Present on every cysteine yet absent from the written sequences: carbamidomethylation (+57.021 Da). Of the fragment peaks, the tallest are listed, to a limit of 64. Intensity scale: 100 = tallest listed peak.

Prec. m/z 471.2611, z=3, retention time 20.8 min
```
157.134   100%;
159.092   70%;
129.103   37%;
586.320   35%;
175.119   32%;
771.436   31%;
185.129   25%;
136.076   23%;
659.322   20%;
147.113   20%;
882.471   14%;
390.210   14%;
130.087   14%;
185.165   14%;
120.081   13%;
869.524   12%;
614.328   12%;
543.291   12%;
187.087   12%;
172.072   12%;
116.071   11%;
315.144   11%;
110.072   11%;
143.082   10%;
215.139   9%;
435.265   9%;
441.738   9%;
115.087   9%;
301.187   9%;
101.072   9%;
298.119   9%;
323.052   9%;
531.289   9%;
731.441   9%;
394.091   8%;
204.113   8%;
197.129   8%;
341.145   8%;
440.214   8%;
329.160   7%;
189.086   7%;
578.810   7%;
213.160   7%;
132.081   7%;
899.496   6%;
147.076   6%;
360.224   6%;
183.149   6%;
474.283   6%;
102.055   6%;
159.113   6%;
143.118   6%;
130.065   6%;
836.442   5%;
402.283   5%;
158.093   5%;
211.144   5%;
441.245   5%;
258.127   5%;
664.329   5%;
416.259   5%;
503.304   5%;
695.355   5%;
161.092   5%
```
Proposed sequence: AIAAWQGKPENVK
Conf.: high, 99%
Mods: none
Chemical formula: C64H102N18O18
Calculated mass: 1410.7619 Da
Error: -0.3 ppm
Explained intensity: 56%
Cleavages seen: 8 of 12
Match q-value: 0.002
Order taken from the database: A1-I2, G7-K8, P9-E10, N11-V12
Explained peaks:
157.134: a2
159.092: imm. W
129.103: y1-H2O
586.320: y5
771.436: y7
185.129: b2
147.113: y1
882.471: y8-NH3
130.087: y1-NH3
614.328: y11²⁺
543.291: y9²⁺
315.144: internal WQ
143.082: internal AA
441.738: y8-NH3²⁺
115.087: internal AA-CO
101.072: imm. Q
341.145: internal PEN
440.214: internal PENV
329.160: internal AAW
578.810: y10²⁺
899.496: y8
360.224: y3
102.055: imm. E
441.245: y8-H2O²⁺

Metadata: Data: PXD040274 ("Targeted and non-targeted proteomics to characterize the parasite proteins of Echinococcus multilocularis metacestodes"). The sample derives from Echinococcus multilocularis. Sample conditions: material: metacestode vesicle tissue; method: nanoLC C18, Q Exactive, data-dependent label-free. Protein cleavage by trypsin. The experiment used HCD for fragmentation.